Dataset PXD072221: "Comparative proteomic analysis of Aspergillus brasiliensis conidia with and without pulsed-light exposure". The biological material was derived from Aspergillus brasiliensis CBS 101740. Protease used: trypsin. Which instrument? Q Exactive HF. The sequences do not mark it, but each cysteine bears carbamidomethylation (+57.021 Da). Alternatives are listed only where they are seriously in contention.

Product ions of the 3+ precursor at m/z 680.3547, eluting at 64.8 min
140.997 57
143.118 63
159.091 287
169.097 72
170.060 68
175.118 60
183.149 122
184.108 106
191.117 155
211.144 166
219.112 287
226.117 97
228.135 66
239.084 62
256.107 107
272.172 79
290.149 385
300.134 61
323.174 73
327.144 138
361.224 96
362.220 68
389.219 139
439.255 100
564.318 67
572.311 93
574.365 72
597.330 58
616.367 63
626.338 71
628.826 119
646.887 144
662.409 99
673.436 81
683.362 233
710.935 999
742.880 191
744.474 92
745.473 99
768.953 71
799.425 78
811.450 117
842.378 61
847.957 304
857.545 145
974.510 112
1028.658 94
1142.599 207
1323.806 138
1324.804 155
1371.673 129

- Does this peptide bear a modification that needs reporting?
  Negative.

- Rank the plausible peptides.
  WSAPLIDNPAYKGPWAPR
Probability: 99%
Other candidates: none close

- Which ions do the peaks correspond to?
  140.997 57 ?
143.118 63 ?
159.091 287 immonium W
169.097 72 ?
170.060 68 ?
175.118 60 y1
183.149 122 ?
184.108 106 ?
191.117 155 ?
211.144 166 ?
219.112 287 ?
226.117 97 ?
228.135 66 ?
239.084 62 ?
256.107 107 b2-H2O
272.172 79 y2
290.149 385 ?
300.134 61 ?
323.174 73 ?
327.144 138 b3-H2O
361.224 96 ?
362.220 68 ?
389.219 139 ?
439.255 100 PLID internal
564.318 67 ?
572.311 93 ?
574.365 72 ?
597.330 58 ?
616.367 63 ?
626.338 71 y5
628.826 119 y11 2+
646.887 144 ?
662.409 99 ?
673.436 81 ?
683.362 233 y6
710.935 999 ?
742.880 191 y13 2+
744.474 92 ?
745.473 99 ?
768.953 71 ?
799.425 78 y14 2+
811.450 117 y7
842.378 61 ?
847.957 304 y15 2+
857.545 145 ?
974.510 112 y8
1028.658 94 ?
1142.599 207 y10
1323.806 138 ?
1324.804 155 ?
1371.673 129 y12
Apparently also in the isolation window: FAAVINPPQAGILAVGTIRK, charge 3, m/z 679.41; its peaks: 219.112 b2 | 290.149 b3 | 389.219 b4 | 574.365 y5 | 673.436 y6 | 744.474 y7 | 1323.806 y13